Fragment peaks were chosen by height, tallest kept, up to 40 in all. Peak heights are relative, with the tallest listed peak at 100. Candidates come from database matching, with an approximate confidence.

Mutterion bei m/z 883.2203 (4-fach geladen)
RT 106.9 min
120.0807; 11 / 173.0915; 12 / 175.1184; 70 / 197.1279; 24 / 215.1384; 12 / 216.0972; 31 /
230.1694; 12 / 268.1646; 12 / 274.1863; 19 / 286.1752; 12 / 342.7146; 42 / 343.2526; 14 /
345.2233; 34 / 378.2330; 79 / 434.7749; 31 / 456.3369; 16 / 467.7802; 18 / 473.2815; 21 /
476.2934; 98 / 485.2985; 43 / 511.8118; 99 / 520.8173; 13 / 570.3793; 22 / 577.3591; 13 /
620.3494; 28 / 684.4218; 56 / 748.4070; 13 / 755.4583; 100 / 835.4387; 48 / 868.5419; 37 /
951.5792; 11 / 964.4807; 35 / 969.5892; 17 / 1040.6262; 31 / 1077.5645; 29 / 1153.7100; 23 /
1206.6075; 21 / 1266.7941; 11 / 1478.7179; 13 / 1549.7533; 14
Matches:
* (tmt)-LINNAITALLSQEGDVVASNAELESQFQAVR 99%
Monoisotopic mass: 3528.8627 Da
Share of listed intensity explained: 65%
Order taken from the database: S11-V17, S19-A21
Explained peaks:
755.4583: b5
175.1184: y1
684.4218: b4
835.4387: y7
868.5419: b6
964.4807: y8
345.2233: y3
1040.6262: b8
216.0972: internal SQ
1077.5645: y9
620.3494: y5
197.1279: internal IT-H2O
1153.7100: b9
570.3793: b3
1206.6075: y10
473.2815: y4
274.1863: y2
969.5892: b7
456.3369: b2
1549.7533: y14
343.2526: b1
748.4070: y6
1478.7179: y13
215.1384: internal IT
230.1694: cleaved tag
173.0915: internal TA
286.1752: internal AIT
268.1646: internal AIT-H2O
951.5792: b7-H2O
1266.7941: b10
120.0807: imm F

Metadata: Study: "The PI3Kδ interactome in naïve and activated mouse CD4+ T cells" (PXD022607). This one is from Mus musculus. Conditions of this sample: material: CD4+ T cell blasts; extract: streptavidin affinity purification; mixed: p110δ-AviTag vs control pull-down, unstimulated vs TCR-stimulated. Protease used: trypsin. Spectra were acquired by HCD fragmentation; the instrument was Q Exactive Plus.